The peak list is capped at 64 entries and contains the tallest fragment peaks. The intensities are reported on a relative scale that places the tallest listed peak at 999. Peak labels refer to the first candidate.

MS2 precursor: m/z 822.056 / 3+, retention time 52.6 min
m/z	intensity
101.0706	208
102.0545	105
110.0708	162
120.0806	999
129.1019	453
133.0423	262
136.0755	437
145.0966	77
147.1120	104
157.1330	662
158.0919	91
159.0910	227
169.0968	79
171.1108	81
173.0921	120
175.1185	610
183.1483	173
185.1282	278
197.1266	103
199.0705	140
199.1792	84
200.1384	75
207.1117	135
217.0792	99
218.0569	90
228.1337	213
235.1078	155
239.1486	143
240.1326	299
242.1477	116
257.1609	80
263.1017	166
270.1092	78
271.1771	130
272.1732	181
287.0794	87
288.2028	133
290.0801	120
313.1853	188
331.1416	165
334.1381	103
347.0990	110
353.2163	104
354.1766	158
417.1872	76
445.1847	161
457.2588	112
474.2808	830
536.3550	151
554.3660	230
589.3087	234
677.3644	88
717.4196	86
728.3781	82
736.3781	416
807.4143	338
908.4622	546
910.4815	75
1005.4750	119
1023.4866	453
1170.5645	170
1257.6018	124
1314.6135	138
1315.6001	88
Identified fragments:
| m/z | ion |
|---|---|
| 101.0706 | Imm-Q |
| 102.0545 | Imm-E |
| 120.0806 | Imm-F |
| 133.0423 | Imm-C(cam) |
| 136.0755 | Imm-Y |
| 145.0966 | internal TA-CO |
| 157.1330 | a2+ |
| 158.0919 | y1-NH3+ |
| 159.0910 | Imm-W |
| 173.0921 | internal TA |
| 175.1185 | y1+ |
| 185.1282 | b2+ |
| 207.1117 | internal SF-CO |
| 235.1078 | internal SF |
| 242.1477 | internal IQ |
| 257.1609 | internal QK |
| 263.1017 | internal FD |
| 271.1771 | y2-NH3+ |
| 288.2028 | y2+ |
| 290.0801 | internal C(cam)E |
| 313.1853 | b3+ |
| 334.1381 | internal AFD |
| 347.0990 | internal C(cam)EG |
| 457.2588 | y3-NH3+ |
| 474.2808 | y3+ |
| 536.3550 | b5-H2O+ |
| 554.3660 | b5+ |
| 589.3087 | y4+ |
| 736.3781 | y5+ |
| 807.4143 | y6+ |
| 908.4622 | y7+ |
| 1005.4750 | y8-H2O+ |
| 1023.4866 | y8+ |
| 1170.5645 | y9+ |
| 1257.6018 | y10+ |
| 1314.6135 | y11+ |
Proposed peptides:
* AIQKLYGSC(cam)EGSFDTAFDWIR (near certain, 99%)
Modifications: carbamidomethylation on C9; Calculated mass: 2463.1529 Da; Precursor neutral mass: 2463.146 Da; Residues the ladder does not order: A1-I2, K4-L5, Y6-E10

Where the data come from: The sample: run type: standard. Fragmentation was carried out by HCD. The peptides are synthetic standards.